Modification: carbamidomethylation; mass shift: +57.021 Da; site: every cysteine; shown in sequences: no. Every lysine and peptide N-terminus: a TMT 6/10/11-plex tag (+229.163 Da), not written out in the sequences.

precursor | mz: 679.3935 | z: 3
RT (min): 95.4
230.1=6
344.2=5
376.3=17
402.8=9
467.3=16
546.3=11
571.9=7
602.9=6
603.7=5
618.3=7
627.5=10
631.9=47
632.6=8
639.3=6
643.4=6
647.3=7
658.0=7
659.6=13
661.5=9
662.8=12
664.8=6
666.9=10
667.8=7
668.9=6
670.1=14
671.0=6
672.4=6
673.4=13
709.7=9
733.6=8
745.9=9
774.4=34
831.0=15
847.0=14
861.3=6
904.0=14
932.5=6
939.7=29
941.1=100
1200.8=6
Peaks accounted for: 376.3 y1 +K, 733.6 y2 +K, 402.8 y3++ +A, 467.3 y4++ +E, 631.9 y7++ +SLE, 745.9 y9++ +ID, 847.0 y11++ +AM, 344.2 b1 +N, 546.3 b3 +AM, 774.4 b5 +ID, 831.0 b11++, 643.4 b10-H2O++, 673.4 prec-H2O+++
Peptide call: NAMIDSLEEAKK (confidence 0.99)
Formula: C80[13C]12H157N18[15N]3O27S
Theoretical neutral mass: 2035.1592 Da
Share of listed intensity explained: 38%
Backbone bonds with an ion: 7 of 11
From protein: Coiled-coil domain-containing protein 22 homolog (PAPYR_5025, A0ABQ8UIC3)
Location: 129-140
Organism: Paratrimastix pyriformis
Measured neutral mass: 2035.159 Da
Termini: one end was not made by the enzyme

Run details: The biological material was derived from Paratrimastix pyriformis. Digestion protease: trypsin. Instrument: Orbitrap Fusion; fragmentation: CID. Fragment m/z values are accurate only to about 0.5.